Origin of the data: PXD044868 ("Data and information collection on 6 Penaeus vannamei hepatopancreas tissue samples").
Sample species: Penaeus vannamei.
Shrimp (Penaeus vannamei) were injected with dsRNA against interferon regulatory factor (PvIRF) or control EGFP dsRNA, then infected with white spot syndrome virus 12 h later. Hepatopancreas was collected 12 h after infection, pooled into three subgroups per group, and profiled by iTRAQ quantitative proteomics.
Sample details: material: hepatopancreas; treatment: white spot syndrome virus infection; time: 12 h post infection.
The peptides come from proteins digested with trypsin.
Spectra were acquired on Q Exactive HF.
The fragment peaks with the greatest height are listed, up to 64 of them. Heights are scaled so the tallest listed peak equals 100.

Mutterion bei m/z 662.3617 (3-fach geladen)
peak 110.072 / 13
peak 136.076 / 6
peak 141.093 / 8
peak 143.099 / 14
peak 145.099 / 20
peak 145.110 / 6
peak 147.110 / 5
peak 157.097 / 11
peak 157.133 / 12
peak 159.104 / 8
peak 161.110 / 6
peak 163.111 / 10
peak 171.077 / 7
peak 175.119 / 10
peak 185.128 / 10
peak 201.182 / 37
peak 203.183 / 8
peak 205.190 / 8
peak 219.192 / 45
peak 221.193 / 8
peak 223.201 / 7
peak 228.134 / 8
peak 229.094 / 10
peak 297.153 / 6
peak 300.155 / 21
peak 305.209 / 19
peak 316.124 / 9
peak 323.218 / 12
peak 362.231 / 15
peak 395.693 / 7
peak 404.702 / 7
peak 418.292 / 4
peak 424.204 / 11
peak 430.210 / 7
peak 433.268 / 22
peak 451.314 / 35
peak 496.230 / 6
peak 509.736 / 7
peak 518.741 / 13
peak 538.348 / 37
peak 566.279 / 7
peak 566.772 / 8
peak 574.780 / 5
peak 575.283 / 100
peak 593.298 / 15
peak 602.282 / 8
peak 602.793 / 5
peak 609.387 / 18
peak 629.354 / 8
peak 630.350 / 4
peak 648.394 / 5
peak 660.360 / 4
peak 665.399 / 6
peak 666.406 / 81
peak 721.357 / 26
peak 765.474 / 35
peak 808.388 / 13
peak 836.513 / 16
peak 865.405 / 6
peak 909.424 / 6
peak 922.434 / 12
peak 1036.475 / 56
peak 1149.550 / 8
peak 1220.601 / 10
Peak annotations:
m/z 575.28: b3-H2O
m/z 666.41: y4
m/z 1036.48: b8
m/z 538.35: y2
m/z 765.47: y5
m/z 451.31: y1
m/z 721.36: b4
m/z 433.27: b2
m/z 305.21: tag ion
m/z 609.39: y3
m/z 836.51: y6
m/z 593.30: b3
m/z 362.23: b1
m/z 808.39: b5
m/z 157.13: internal LA-CO
m/z 922.43: b7
m/z 157.10: internal VG
m/z 1220.60: b10
m/z 185.13: internal LA
m/z 229.09: internal GGN
m/z 316.12: internal SGGN
m/z 1149.55: b9
m/z 228.13: internal NL
m/z 865.41: b6
m/z 648.39: y4-H2O
Possible peptides:
1) [+304.2054]-GAC[+57.0215]QSGGNLAVGASK[+304.2054] (0.99)
PTMs: an iTRAQ 8-plex tag on the N-terminus, carbamidomethylation on C3 and an iTRAQ 8-plex tag on K15
Molecular formula: C68[13C]14H141N25[15N]2O27S
Share of listed intensity explained: 60%
Cleavages seen: 14 of 14
Protein: VWFD domain-containing protein (C7M84_007464, A0A3R7PQM9)
Protein positions: 531-545
Stretches of unproven order: none